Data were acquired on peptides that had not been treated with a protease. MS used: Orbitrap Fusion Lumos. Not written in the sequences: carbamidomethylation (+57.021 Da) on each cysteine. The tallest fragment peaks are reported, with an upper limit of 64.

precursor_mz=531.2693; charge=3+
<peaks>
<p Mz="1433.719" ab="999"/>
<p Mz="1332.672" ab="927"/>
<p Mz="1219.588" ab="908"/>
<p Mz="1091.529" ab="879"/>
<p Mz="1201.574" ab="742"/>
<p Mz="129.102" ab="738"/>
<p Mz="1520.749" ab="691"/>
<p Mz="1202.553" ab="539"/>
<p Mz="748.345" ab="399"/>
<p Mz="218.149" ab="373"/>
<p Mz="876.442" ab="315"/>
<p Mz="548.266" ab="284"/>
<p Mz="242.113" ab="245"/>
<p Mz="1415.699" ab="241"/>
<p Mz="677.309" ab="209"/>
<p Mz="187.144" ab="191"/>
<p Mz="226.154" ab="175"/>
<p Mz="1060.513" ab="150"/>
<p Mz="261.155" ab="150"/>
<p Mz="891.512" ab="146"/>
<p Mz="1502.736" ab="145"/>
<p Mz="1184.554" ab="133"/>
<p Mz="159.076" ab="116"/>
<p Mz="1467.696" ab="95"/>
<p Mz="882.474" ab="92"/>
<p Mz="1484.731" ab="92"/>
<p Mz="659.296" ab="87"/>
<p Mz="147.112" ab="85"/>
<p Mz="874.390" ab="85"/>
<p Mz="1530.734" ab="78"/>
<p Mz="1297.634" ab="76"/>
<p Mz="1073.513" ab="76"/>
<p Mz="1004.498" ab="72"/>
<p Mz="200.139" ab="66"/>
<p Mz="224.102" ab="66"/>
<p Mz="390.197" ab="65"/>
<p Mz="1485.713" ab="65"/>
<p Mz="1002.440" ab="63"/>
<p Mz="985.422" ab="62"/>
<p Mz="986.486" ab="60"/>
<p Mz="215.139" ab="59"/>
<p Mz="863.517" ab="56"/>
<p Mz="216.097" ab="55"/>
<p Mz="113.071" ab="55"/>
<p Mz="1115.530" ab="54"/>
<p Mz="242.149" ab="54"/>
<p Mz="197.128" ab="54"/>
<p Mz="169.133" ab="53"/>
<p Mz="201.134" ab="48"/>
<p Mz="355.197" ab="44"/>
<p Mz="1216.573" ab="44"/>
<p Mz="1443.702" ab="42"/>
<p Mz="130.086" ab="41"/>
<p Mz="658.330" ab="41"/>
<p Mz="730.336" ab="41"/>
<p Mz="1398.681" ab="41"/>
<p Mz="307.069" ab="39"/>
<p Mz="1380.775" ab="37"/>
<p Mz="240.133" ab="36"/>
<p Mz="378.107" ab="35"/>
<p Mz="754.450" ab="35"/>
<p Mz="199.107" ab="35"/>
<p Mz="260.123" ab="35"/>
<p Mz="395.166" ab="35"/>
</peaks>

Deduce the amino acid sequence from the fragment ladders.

The neutral mass is 1590.786 Da for the 3+ precursor at m/z 531.2693.

Reading the y ions from the C-terminus, with water plus a proton (19.018) as the start:
y1 147.112: +128.094 = K
y2 218.149: +71.037 = A
y4 390.197: +172.048 = a gap, perhaps D + G
y6 548.266: +158.069 = a gap, perhaps A + S, or G + T
y7 677.309: +129.043 = E
y8 748.345: +71.036 = A
y9 876.442: +128.097 = K
y10 1004.498: +128.056 = Q
y11 1091.529: +87.031 = S
y12 1219.588: +128.059 = Q
y13 1332.672: +113.084 = L/I
y14 1433.719: +101.047 = T
y15 1520.749: +87.030 = S
From the last y ion to the whole peptide (MH+): 71.04 = A

Beginning at a proton (1.007), read the b ions from the N-terminus:
b2 159.076: +158.069 = a gap, perhaps A + S, or G + T
b3 260.123: +101.047 = T

The steps fix ASTLQSQKAE<gap 158.069><gap 172.048>AK, where a mass stands for residues that they leave open. Each L may be isoleucine.

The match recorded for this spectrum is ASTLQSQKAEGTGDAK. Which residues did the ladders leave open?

GT weighs 158.069, for the gap of 158.069.
GD weighs 172.048, for the gap of 172.048.
Calculated mass 1590.785 Da; observed 1590.786 Da.

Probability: 99%
Fragment assignments:
147.112 y(1)
218.149 y(2)
390.197 y(4)
548.266 y(6)
677.309 y(7)
748.345 y(8)
876.442 y(9)
1004.498 y(10)
1091.529 y(11)
1219.588 y(12)
1332.672 y(13)
1433.719 y(14)
1520.749 y(15)
159.076 b(2)
260.123 b(3)
129.102 y(1)-H2O
130.086 y(1)-NH3
200.139 y(2)-H2O
659.296 y(7)-H2O
730.336 y(8)-H2O
986.486 y(10)-H2O
1073.513 y(11)-H2O
1201.574 y(12)-H2O
1202.553 y(12)-NH3
658.330 y(13)-NH3 2+
1415.699 y(14)-H2O
1502.736 y(15)-H2O
242.113 b(3)-H2O
355.197 b(4)-H2O
187.144 TL-CO internal
197.128 TL-H2O internal
215.139 TL internal
216.097 QS internal
242.149 LQ internal